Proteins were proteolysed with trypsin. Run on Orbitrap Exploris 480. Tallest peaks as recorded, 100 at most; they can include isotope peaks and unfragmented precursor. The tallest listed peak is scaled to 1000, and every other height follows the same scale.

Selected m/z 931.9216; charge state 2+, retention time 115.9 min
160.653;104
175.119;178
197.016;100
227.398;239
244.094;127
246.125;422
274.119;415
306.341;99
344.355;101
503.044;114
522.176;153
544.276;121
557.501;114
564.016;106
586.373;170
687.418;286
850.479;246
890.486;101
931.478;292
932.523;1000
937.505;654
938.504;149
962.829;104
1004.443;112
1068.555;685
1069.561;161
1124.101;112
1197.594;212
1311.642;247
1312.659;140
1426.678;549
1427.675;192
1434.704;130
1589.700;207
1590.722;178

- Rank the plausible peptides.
  1. SWYDNEMSYTAQLVR [99%]

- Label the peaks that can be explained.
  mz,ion
175.119,y1
586.373,y5
687.418,y6
850.479,y7
937.505,y8
1068.555,y9
1197.594,y10
1311.642,y11
1426.678,y12
1589.700,y13
274.119,b2
246.125,a2
244.094,int(NE)
938.504,y8 isotope
1069.561,y9 isotope
1427.675,y12 isotope

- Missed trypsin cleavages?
  Count: 0.

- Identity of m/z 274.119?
  m/z 274.119: b2, the first 2 residues (SW), charge 1+.

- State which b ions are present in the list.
  b2.